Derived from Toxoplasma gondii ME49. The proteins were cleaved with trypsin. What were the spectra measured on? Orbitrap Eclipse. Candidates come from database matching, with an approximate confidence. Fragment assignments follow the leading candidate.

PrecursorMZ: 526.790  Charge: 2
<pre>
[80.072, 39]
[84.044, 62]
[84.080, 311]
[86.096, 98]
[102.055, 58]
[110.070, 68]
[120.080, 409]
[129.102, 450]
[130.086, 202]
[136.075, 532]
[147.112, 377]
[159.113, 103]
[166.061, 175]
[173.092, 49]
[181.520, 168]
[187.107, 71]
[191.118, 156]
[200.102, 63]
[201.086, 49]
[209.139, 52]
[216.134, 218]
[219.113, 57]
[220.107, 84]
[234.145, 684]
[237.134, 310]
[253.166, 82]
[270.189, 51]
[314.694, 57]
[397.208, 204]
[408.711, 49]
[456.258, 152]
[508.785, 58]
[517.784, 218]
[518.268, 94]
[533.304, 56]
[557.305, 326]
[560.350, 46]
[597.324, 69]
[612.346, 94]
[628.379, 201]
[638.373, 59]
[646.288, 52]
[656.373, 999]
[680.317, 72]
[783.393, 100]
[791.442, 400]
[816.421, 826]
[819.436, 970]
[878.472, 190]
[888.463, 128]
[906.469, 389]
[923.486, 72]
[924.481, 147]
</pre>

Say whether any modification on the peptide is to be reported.
The answer is no.

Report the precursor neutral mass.
1051.565 Da. Working: subtract the proton mass 1.00728 from the m/z, then multiply by 2.

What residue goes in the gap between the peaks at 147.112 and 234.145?
Observed 87.033, residue mass 87.032, matched to serine (S).

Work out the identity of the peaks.
y(1) +K = 147.11; y(2) +S = 234.15; y(3) +Y = 397.21; y(5) +TV = 597.32; y(7) +AD = 783.39; b(2) +LR = 270.19; b(4) +AD = 456.26; b(5) +T = 557.31; b(6) +V = 656.37; b(7) +Y = 819.44; b(8) +S = 906.47; y(1)-18 = 129.10; y(1)-17 = 130.09; y(2)-18 = 216.13; b(2)-17 = 253.17; b(8)-18 = 888.46; a(6) = 628.38; a(7) = 791.44; a(8) = 878.47; prec-18(2+) = 517.78; imm(K-17) = 84.08; imm(L/I) = 86.10; imm(Y) = 136.08

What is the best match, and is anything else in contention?
LRADTVYSK
Probability: 0.99